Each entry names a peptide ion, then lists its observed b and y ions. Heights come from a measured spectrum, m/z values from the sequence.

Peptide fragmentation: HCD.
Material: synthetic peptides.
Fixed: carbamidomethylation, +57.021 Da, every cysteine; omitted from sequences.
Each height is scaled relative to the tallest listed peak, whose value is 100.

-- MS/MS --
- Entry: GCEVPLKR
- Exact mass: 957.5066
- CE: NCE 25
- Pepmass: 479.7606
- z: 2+
175.12 ... 6 = y1; 218.06 ... 32 = b2; 257.18 ... 1 = y4(2+); 303.21 ... 2 = y2; 306.71 ... 3 = y5(2+);
347.10 ... 47 = b3; 371.23 ... 5 = y6(2+); 416.30 ... 2 = y3; 446.17 ... 13 = b4; 451.25 ... 12 = y7(2+);
513.35 ... 100 = y4; 612.42 ... 29 = y5; 656.31 ... 1 = b6; 741.46 ... 47 = y6

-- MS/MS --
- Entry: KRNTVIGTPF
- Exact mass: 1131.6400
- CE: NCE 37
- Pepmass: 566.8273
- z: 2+
166.09 ... 2 = y1; 263.14 ... 100 = y2; 285.20 ... 1 = b2; 300.18 ... 1 = b5(2+); 356.73 ... 1 = b6(2+);
364.19 ... 2 = y3; 399.25 ... 1 = b3; 435.76 ... 1 = b8(2+); 484.29 ... 1 = b9(2+); 500.29 ... 2 = b4;
599.36 ... 8 = b5; 712.45 ... 10 = b6; 769.47 ... 10 = b7; 870.52 ... 17 = b8; 1004.55 ... 1 = y9

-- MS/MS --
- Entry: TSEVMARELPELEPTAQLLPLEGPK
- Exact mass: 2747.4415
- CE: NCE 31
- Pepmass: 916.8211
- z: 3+
147.11 ... 3 = y1; 189.09 ... 5 = b2; 244.17 ... 5 = y2; 301.19 ... 24 = y3; 318.13 ... 7 = b3;
417.20 ... 5 = b4; 430.23 ... 9 = y4; 452.71 ... 3 = b8(2+); 543.31 ... 3 = y5; 557.78 ... 2 = b10(2+);
622.30 ... 9 = b11(2+); 632.37 ... 37 = y12(2+); 640.37 ... 100 = y6; 678.85 ... 2 = b12(2+); 743.37 ... 3 = b13(2+);
753.45 ... 53 = y7; 775.38 ... 5 = b7; 866.53 ... 34 = y8; 904.42 ... 15 = b8; 994.59 ... 22 = y9;
1017.50 ... 60 = b9; 1065.63 ... 21 = y10; 1101.11 ... 1 = y20(2+); 1114.56 ... 2 = b10; 1166.68 ... 11 = y11;
1243.60 ... 32 = b11; 1263.73 ... 46 = y12; 1356.68 ... 15 = b12; 1392.77 ... 4 = y13; 1485.73 ... 61 = b13

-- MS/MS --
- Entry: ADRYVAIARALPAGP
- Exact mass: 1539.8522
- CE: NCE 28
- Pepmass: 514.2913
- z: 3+
116.07 ... 45 = y1; 173.09 ... 49 = y2; 244.13 ... 1 = y3; 303.16 ... 1 = b5(2+); 338.67 ... 1 = b6(2+);
341.18 ... 8 = y4; 343.17 ... 1 = b3; 395.22 ... 1 = b7(2+); 454.27 ... 1 = y5; 506.24 ... 1 = b4;
508.79 ... 1 = b9(2+); 544.30 ... 6 = b10(2+); 599.85 ... 1 = y12(2+); 600.85 ... 38 = b11(2+); 605.30 ... 1 = b5;
649.37 ... 2 = b12(2+); 676.34 ... 2 = b6; 681.40 ... 1 = y7; 684.89 ... 87 = b13(2+); 713.40 ... 100 = b14(2+);
752.44 ... 1 = y8; 789.43 ... 1 = b7; 865.53 ... 1 = y9

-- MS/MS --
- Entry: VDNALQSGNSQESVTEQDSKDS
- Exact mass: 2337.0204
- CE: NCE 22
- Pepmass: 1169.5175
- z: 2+
215.10 ... 1 = b2; 329.15 ... 7 = b3; 349.17 ... 10 = y3; 400.18 ... 25 = b4; 436.20 ... 25 = y4;
513.27 ... 36 = b5; 551.23 ... 32 = y5; 641.33 ... 36 = b6; 679.29 ... 41 = y6; 728.36 ... 13 = b7;
785.38 ... 4 = b8; 808.33 ... 30 = y7; 899.42 ... 11 = b9; 909.38 ... 100 = y8; 913.39 ... 14 = y17(2+);
969.93 ... 20 = y18(2+); 986.45 ... 8 = b10; 1005.45 ... 9 = y19(2+); 1008.45 ... 14 = y9; 1059.48 ... 3 = b20(2+);
1062.47 ... 16 = y20(2+); 1095.48 ... 37 = y10; 1114.51 ... 9 = b11; 1117.00 ... 26 = b21(2+); 1119.98 ... 3 = y21(2+);
1224.52 ... 18 = y11; 1243.55 ... 18 = b12; 1330.59 ... 7 = b13; 1352.58 ... 7 = y12; 1429.66 ... 17 = b14;
1439.61 ... 12 = y13; 1530.70 ... 6 = b15; 1553.66 ... 5 = y14; 1610.68 ... 15 = y15; 1659.75 ... 6 = b16;
1697.71 ... 26 = y16; 1787.80 ... 4 = b17; 1825.77 ... 13 = y17; 1902.83 ... 4 = b18; 1938.85 ... 2 = y18

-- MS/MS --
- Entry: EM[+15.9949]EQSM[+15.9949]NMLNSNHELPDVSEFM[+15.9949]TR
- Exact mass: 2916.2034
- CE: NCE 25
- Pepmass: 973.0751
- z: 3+
175.12 ... 6 = y1; 277.09 ... 24 = b2; 406.13 ... 8 = b3; 534.19 ... 8 = b4; 549.25 ... 42 = y9(2+);
570.27 ... 12 = y4; 699.31 ... 6 = y5; 738.84 ... 10 = y12(2+); 786.35 ... 21 = y6; 839.38 ... 36 = y14(2+);
885.41 ... 17 = y7; 896.40 ... 55 = y15(2+); 910.87 ... 10 = b15(2+); 952.94 ... 58 = y16(2+); 1018.46 ... 35 = y17(2+);
1075.49 ... 37 = y18(2+); 1097.49 ... 100 = y9; 1149.00 ... 25 = y19(2+); 1192.52 ... 74 = y20(2+); 1210.58 ... 16 = y10;
1248.01 ... 10 = b21(2+); 1256.55 ... 11 = y21(2+); 1321.07 ... 32 = y22(2+); 1339.62 ... 10 = y11

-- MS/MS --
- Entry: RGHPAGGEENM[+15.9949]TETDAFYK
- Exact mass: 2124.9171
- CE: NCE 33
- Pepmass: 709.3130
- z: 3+
147.11 ... 20 = y1; 176.10 ... 1 = b3(2+); 214.13 ... 9 = b2; 224.62 ... 6 = b4(2+); 260.14 ... 11 = b5(2+);
288.65 ... 7 = b6(2+); 310.18 ... 35 = y2; 317.16 ... 10 = b7(2+); 351.19 ... 100 = b3; 381.69 ... 30 = b8(2+);
437.20 ... 4 = y7(2+); 446.21 ... 31 = b9(2+); 448.24 ... 3 = b4; 457.24 ... 16 = y3; 503.23 ... 59 = b10(2+);
519.28 ... 22 = b5; 528.28 ... 23 = y4; 561.24 ... 1 = y9(2+); 576.30 ... 8 = b6; 576.75 ... 26 = b11(2+);
618.27 ... 8 = y10(2+); 627.27 ... 5 = b12(2+); 633.32 ... 12 = b7; 643.31 ... 13 = y5; 682.79 ... 4 = y11(2+);
691.79 ... 6 = b13(2+); 742.32 ... 1 = b14(2+); 744.36 ... 37 = y6; 762.36 ... 26 = b8; 799.83 ... 13 = b15(2+);
804.33 ... 1 = y14(2+); 835.35 ... 11 = b16(2+); 873.40 ... 35 = y7; 888.38 ... 6 = y16(2+); 891.41 ... 30 = b9;
908.88 ... 1 = b17(2+); 974.45 ... 48 = y8; 1005.45 ... 22 = b10; 1121.48 ... 7 = y9; 1152.49 ... 3 = b11;
1235.52 ... 5 = y10

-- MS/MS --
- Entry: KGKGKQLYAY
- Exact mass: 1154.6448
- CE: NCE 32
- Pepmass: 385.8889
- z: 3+
182.08 ... 100 = y1; 186.12 ... 7 = b2; 253.12 ... 14 = y2; 314.22 ... 5 = b3; 370.74 ... 8 = b7(2+);
371.24 ... 7 = b4; 452.27 ... 6 = b8(2+); 487.79 ... 4 = b9(2+); 499.34 ... 3 = b5; 627.39 ... 6 = b6;
740.48 ... 9 = b7; 903.54 ... 1 = b8

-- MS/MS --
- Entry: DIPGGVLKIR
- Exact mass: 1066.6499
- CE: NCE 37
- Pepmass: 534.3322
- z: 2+
175.12 ... 8 = y1; 229.12 ... 3 = b2; 288.20 ... 4 = y2; 314.73 ... 1 = y5(2+); 343.24 ... 6 = y6(2+);
371.75 ... 11 = y7(2+); 416.30 ... 8 = y3; 420.28 ... 100 = y8(2+); 476.82 ... 1 = y9(2+); 529.38 ... 17 = y4;
628.45 ... 3 = y5; 685.47 ... 13 = y6; 742.49 ... 44 = y7; 839.55 ... 41 = y8

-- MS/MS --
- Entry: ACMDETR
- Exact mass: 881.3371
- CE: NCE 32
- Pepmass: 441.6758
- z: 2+
175.12 ... 44 = y1; 276.17 ... 100 = y2; 405.21 ... 43 = y3; 406.16 ... 12 = y6(2+); 811.31 ... 67 = y6